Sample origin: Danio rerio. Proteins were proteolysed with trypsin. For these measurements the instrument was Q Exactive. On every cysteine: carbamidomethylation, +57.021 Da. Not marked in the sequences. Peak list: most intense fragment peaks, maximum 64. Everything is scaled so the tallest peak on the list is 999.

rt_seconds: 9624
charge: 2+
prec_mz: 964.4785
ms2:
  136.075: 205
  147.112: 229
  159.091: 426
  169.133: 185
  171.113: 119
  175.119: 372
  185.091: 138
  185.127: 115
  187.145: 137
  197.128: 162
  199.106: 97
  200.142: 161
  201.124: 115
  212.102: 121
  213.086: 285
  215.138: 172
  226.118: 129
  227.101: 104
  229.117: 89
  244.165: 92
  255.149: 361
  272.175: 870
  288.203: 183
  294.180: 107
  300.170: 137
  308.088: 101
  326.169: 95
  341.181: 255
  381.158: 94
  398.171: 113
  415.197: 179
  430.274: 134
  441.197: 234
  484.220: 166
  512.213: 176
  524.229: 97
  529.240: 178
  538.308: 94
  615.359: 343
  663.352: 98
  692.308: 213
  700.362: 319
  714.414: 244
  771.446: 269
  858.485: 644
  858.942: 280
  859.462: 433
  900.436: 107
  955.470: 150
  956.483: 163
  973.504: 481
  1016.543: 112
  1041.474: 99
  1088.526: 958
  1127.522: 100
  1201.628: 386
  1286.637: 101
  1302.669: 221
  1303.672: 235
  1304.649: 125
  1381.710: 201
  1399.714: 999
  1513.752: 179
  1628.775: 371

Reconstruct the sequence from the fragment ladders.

Charge 2+ and m/z 964.4785 put the neutral mass of the precursor at 1926.942 Da.

y series read C-terminus first; origin at water plus a proton (19.018):
y1 175.119: +156.101 = R
y2 288.203: +113.084 = L/I
y4 430.274: +142.071 = maybe A + A
y6 615.359: +185.085 = a mass that would fit A + N, or G + Q
y7 714.414: +99.055 = V
y8 771.446: +57.032 = G
y9 858.485: +87.039 = S
y10 973.504: +115.019 = D
y11 1088.526: +115.022 = D
y12 1201.628: +113.102 = L/I
y13 1302.669: +101.041 = T
y14 1399.714: +97.045 = P
y15 1513.752: +114.038 = N
y16 1628.775: +115.023 = D
Gap from the last y ion to MH+: 299.17 = a mass that would fit L/I + W

b ladder from the N-terminus, baseline proton = 1.007:
b2 300.170: +299.163 = a mass that would fit L/I + W
b3 415.197: +115.027 = D
b4 529.240: +114.043 = N
b 955.470: +426.230 = a gap of unknown composition

These singly charged ions give only part of the sequence: (299.163 Da)DNPTLDDSGV(185.085 Da)(142.071 Da)LR. Leu and Ile weigh the same, so both are written L.

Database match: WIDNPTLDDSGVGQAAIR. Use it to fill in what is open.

WI accounts for the 299.163 gap (calc. 299.163).
GQ accounts for the 185.085 gap (calc. 185.080).
AA accounts for the 142.071 gap (calc. 142.074).
Whole peptide: calculated 1926.944 Da, measured 1926.942.

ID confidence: very strong, 99%
Annotation: 159.091 [immonium W]; 171.113 [internal PT-CO]; 175.119 [y1]; 185.127 [internal AI]; 187.145 [internal TL-CO]; 197.128 [internal TL-H2O]; 199.106 [internal PT]; 201.124 [internal ID-CO]; 212.102 [internal NP]; 215.138 [internal TL]; 229.117 [internal ID]; 272.175 [a2]; 288.203 [y2]; 300.170 [b2]; 415.197 [b3]; 430.274 [y4]; 512.213 [b4-NH3]; 529.240 [b4]; 615.359 [y6]; 700.362 [y14^2+]; 714.414 [y7]; 771.446 [y8]; 858.485 [y9]; 955.470 [b8]; 956.483 [y10-NH3]; 973.504 [y10]; 1088.526 [y11]; 1201.628 [y12]; 1302.669 [y13]; 1303.672 [y13 13C]; 1381.710 [y14-H2O]; 1399.714 [y14]; 1513.752 [y15]; 1628.775 [y16]